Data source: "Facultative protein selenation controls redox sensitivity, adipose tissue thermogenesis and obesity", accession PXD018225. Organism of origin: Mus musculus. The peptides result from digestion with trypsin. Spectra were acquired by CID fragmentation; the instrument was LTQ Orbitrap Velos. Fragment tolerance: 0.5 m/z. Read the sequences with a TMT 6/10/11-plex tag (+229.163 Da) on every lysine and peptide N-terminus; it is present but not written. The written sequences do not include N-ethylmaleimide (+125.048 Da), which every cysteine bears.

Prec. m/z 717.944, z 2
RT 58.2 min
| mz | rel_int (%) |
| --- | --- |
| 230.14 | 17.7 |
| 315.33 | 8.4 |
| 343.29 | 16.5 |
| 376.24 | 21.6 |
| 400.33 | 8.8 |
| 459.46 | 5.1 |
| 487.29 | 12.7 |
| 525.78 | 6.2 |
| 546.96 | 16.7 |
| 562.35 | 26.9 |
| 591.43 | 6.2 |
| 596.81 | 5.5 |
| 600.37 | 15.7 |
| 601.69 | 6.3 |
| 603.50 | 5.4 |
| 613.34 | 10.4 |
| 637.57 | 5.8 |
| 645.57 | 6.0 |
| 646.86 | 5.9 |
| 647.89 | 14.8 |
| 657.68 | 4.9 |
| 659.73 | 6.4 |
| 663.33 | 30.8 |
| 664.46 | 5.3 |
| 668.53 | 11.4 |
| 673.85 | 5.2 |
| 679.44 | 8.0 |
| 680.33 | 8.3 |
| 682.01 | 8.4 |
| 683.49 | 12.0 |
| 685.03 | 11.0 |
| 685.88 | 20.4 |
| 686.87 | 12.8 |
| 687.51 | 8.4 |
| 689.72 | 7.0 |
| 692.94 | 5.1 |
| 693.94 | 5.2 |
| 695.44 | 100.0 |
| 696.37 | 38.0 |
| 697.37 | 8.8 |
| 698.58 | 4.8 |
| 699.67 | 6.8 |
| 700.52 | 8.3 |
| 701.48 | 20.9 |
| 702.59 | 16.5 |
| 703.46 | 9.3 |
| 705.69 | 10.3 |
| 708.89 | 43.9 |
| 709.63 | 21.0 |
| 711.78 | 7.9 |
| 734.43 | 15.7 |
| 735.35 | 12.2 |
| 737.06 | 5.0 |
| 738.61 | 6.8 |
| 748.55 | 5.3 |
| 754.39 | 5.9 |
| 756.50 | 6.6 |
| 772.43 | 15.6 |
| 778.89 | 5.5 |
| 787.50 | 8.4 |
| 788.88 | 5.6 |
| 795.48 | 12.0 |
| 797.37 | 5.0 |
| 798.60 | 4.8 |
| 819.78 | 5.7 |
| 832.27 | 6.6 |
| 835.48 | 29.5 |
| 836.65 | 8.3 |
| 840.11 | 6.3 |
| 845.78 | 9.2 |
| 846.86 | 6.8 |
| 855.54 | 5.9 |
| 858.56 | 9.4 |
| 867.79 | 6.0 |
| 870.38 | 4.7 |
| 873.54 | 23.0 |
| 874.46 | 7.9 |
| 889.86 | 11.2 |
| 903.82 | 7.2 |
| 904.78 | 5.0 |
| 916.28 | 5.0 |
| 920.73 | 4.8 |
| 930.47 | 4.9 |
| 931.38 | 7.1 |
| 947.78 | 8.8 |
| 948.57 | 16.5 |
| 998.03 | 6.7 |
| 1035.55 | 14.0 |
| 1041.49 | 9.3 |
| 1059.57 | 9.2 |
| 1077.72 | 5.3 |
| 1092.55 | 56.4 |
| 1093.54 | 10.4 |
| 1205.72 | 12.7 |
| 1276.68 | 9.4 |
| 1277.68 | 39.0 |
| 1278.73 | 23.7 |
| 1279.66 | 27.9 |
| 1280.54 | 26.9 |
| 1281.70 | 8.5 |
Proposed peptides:
  LGSLTATWK (0.99)
Mods: only the fixed ones
Elemental formula: C61[13C]8H113N13[15N]2O17
Bond coverage: 8 of 8
From protein: Leucine rich adaptor protein 1 (Lurap1, Q9D6I9)
Organism: Mus musculus
Neutral mass: 1433.873 Da
Residues the ladder does not order: none
Assigned peaks: 376.24: y1, 562.35: y2, 663.33: y3, 734.43: y4, 835.48: y5, 948.57: y6, 1035.55: y7, 1092.55: y8, 546.96: y8^2, 343.29: b1, 400.33: b2, 487.29: b3, 600.37: b4, 701.48: b5, 772.43: b6, 873.54: b7, 1059.57: b8, 930.47: y6-H2O, 683.49: b5-H2O, 754.39: b6-H2O, 855.54: b7-H2O, 1041.49: b8-H2O, 315.33: a1, 708.89: parent-H2O^2, 664.46: y3 M+1, 836.65: y5 M+1, 874.46: b7 M+1, 1093.54: y8 M+1